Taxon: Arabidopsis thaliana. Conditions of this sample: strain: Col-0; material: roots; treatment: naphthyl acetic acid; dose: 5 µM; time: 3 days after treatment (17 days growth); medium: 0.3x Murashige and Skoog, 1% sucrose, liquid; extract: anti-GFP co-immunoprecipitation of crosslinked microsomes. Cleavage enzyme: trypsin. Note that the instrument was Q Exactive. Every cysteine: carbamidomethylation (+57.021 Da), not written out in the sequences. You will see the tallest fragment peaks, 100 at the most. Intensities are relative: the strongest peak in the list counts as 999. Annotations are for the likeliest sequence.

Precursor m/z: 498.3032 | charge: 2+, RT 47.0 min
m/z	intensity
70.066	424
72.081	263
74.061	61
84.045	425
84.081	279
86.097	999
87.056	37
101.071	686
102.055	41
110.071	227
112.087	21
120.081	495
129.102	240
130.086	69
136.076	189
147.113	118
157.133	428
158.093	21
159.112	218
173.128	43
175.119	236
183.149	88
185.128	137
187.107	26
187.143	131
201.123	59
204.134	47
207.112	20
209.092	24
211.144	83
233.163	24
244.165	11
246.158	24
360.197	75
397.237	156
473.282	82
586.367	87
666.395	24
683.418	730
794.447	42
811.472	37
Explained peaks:
175.119,y1 +R
246.158,y2 +A
360.197,y3 +N
473.282,y4 +L
586.367,y5 +L
683.418,y6 +P
811.472,y7 +Q
185.128,b2 +AL
158.093,y1-17
666.395,y6-17
794.447,y7-17
157.133,a2
183.149,int. PL-28
211.144,int. PL
70.066,imm. P
84.045,imm. Q-17
86.097,imm. L/I
87.056,imm. N
101.071,imm. Q
112.087,imm. R-17
Call: ALQPLLNAR
Confidence: 99%
Not ruled out: none close
Modifications: none; Precursor error: -0.5 ppm; Explained intensity: 63%; Bonds covered: 7 of 8; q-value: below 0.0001; Observed mass: 994.592 Da